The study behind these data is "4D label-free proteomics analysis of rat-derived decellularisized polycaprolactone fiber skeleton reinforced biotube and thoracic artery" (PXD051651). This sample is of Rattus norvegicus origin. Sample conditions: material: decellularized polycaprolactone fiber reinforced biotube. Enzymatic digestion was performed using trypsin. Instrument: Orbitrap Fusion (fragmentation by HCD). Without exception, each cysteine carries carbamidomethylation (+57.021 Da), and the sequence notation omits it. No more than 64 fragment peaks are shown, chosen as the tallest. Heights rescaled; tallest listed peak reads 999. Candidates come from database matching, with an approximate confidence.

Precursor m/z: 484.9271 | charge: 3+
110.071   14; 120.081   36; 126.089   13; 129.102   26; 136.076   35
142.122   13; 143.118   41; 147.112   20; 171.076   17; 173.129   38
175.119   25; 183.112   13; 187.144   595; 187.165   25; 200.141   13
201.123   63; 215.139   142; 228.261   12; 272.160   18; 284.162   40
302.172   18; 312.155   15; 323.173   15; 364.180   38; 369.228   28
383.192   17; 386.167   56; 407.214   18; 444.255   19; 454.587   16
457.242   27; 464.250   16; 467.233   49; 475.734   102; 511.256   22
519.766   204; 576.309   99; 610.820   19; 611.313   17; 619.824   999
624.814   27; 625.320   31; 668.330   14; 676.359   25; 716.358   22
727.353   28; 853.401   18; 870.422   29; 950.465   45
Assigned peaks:
- y1 +R, 175.119
- y3 +PP, 369.228
- y6++ +QCR, 407.214
- y7 +G, 870.422
- y9++ +AP, 519.766
- y10++ +L, 576.309
- y11++ +S, 619.824
- y12++ +L, 676.359
- b2 +TL, 215.139
- b3 +S, 302.172
- y5-NH3, 668.330
- y7-NH3, 853.401
- y8-NH3, 950.465
- y8-NH3++, 475.734
- y9-NH3++, 511.256
- y11-H2O++, 610.820
- y11-NH3++, 611.313
- b3-H2O, 284.162
- a2, 187.144
- internal LS-CO, 173.129
- internal LS-H2O, 183.112
- internal LS, 201.123
- internal SLA, 272.160
Peptide: TLSLAPGQCRPPR
Assignment confidence: high
Modifications: only the fixed ones | Elemental formula: C61H105N21O18S | Precursor mass error: -5.0 ppm | Share of listed intensity explained: 80% | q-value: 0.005 | Protein match: Fibronectin type III domain containing 3B (Fndc3b, A0ABK0LL52) | Location: 669-681 | Measured neutral mass: 1451.759 Da | Order not shown by the fragments: A5-P6, Q8-R10